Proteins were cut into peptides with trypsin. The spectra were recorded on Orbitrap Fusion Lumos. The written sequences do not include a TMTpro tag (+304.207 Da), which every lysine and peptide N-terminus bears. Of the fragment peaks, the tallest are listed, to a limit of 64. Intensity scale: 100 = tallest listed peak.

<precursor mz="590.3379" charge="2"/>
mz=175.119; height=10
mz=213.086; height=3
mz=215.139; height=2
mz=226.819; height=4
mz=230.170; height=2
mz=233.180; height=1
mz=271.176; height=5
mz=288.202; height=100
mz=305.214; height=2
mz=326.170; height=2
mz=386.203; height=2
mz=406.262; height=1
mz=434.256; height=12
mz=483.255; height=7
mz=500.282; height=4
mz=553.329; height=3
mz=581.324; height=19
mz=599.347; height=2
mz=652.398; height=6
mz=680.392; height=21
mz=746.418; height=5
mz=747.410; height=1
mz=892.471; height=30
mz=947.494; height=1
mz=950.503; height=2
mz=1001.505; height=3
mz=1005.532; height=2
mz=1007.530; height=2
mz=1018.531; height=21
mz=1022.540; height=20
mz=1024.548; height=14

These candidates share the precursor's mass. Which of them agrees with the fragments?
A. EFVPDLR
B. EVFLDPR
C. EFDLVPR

A, which is EFVPDLR. Looking at matched b and y ions, we get 9 for A, 5 for B and 5 for C.

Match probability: 95%
Annotated peaks: 175.119 [y1]; 213.086 [int. PD]; 271.176 [y2-17]; 288.202 [y2]; 305.214 [whole tag]; 326.170 [int. PDL]; 386.203 [y3-17]; 406.262 [a1]; 434.256 [b1]; 483.255 [y4-17]; 500.282 [y4]; 553.329 [a2]; 581.324 [b2]; 599.347 [y5]; 652.398 [a3]; 680.392 [b3]; 746.418 [y6]; 892.471 [b5]